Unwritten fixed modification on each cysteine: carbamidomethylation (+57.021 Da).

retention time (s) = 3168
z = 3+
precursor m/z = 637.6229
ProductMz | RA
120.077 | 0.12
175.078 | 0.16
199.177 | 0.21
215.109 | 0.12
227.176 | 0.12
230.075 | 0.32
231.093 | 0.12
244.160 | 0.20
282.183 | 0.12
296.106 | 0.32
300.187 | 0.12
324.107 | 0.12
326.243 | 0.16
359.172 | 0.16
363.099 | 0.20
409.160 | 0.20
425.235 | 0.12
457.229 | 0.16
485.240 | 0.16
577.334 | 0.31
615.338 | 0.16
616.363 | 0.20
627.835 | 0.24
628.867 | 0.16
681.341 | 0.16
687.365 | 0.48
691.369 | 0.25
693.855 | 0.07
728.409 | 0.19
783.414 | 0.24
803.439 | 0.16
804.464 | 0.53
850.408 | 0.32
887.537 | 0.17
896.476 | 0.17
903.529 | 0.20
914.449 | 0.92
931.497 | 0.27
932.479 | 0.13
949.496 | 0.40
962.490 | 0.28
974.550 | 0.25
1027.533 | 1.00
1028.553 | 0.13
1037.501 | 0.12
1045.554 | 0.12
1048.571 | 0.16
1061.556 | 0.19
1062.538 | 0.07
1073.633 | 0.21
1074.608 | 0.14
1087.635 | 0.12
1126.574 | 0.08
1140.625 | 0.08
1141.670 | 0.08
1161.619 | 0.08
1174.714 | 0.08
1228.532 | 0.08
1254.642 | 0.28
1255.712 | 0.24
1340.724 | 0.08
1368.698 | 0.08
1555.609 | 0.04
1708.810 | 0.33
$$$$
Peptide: DSCYMNIIMYRPYGK
Estimated confidence: confident, 99%
Other candidates: none in contention
Mods: only the fixed ones; Formula: C84H127N21O24S3; Theoretical neutral mass: 1909.8525 Da; Bonds covered: 7 of 14
Labelled peaks: y8 at 1027.533, y7 at 914.449, y13 at 1708.810, y10 at 1254.642, y10++ at 627.835, y6 at 783.414, b3 at 363.099, internal-MNI at 359.172, y8 13C at 1028.553, y9 at 1140.625, y11-NH3 at 1368.698

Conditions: The peptides come from proteins digested with trypsin.